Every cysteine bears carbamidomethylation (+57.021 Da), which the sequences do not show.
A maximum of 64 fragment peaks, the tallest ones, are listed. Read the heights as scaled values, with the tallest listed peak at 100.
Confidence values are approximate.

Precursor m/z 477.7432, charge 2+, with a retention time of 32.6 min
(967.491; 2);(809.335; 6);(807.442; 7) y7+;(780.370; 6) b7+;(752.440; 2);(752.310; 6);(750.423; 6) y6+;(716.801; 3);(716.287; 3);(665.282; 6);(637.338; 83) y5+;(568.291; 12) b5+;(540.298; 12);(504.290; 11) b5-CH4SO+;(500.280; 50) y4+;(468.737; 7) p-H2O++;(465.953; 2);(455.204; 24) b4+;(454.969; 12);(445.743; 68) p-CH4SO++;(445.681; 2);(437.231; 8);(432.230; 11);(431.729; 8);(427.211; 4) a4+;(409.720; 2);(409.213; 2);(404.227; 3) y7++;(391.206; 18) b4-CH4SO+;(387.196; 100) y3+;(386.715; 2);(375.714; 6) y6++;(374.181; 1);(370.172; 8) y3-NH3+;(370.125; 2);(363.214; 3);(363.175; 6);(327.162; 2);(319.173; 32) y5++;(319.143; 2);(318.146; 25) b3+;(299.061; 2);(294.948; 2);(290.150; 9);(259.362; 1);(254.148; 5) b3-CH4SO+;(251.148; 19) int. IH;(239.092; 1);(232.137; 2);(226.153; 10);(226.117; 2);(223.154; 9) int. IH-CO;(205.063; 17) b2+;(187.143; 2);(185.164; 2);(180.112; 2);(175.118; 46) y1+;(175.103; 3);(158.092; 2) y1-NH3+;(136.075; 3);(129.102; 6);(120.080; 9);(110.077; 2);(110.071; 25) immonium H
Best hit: M(ox)GIHIPDR (confidence 99%)
Mods: oxidation on M1 | Calculated mass: 953.4753 Da | Precursor mass error: -3.6 ppm | Species: Homo sapiens | Order taken from the database: P6-D7

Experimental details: This sample is of Homo sapiens origin. Proteolytic enzyme: trypsin. Peptides were fragmented with HCD.